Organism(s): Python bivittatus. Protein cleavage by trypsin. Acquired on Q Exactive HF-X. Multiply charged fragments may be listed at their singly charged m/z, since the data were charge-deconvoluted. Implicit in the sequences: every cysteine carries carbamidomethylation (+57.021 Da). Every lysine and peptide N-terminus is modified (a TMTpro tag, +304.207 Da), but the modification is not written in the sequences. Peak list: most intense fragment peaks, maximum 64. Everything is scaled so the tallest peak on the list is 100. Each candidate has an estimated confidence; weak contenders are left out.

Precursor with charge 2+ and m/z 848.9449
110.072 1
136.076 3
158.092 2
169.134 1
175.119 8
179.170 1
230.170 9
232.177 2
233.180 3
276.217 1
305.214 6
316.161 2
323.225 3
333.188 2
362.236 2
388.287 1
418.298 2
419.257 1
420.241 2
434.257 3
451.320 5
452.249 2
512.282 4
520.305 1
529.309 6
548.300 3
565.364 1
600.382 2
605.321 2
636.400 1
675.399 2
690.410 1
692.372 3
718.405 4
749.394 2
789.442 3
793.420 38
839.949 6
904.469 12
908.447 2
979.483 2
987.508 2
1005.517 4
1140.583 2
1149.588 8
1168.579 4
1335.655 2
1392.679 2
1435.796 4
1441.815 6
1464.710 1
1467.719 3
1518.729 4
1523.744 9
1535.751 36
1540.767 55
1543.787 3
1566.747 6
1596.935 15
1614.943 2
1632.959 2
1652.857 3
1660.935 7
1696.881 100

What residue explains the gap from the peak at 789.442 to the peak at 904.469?
Observed difference: 115.027. Matching residue: aspartate (D). Residue mass: 115.027.

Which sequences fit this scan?
GGEGLADTYPVGTR [almost certain, 99%]

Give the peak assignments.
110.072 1 none
136.076 3 Imm-Y
158.092 2 y1-NH3
169.134 1 none
175.119 8 y1
179.170 1 none
230.170 9 none
232.177 2 none
233.180 3 none
276.217 1 none
305.214 6 cleaved tag
316.161 2 y3-NH3
323.225 3 none
333.188 2 y3
362.236 2 b1
388.287 1 none
418.298 2 none
419.257 1 b2
420.241 2 none
434.257 3 none
451.320 5 none
452.249 2 none
512.282 4 y5-NH3
520.305 1 a3
529.309 6 y5
548.300 3 b3
565.364 1 none
600.382 2 none
605.321 2 b4
636.400 1 none
675.399 2 none
690.410 1 a5
692.372 3 y6
718.405 4 b5
749.394 2 none
789.442 3 b6
793.420 38 y7
839.949 6 none
904.469 12 b7
908.447 2 y8
979.483 2 y9
987.508 2 b8-H2O
1005.517 4 b8
1140.583 2 a9
1149.588 8 y11
1168.579 4 b9
1335.655 2 y13
1392.679 2 none
1435.796 4 none
1441.815 6 none
1464.710 1 none
1467.719 3 none
1518.729 4 none
1523.744 9 none
1535.751 36 none
1540.767 55 none
1543.787 3 none
1566.747 6 none
1596.935 15 none
1614.943 2 none
1632.959 2 none
1652.857 3 none
1660.935 7 none
1696.881 100 p

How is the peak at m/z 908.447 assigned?
The peak at m/z 908.447 comes from y8, that is, the last 8 residues (DTYPVGTR), charge 1+.

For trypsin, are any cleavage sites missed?
Missed sites: 0.

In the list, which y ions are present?
y1, y3, y5, y6, y7, y8, y9, y11 and y13.

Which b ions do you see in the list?
b1, b2, b3, b4, b5, b6, b7, b8 and b9.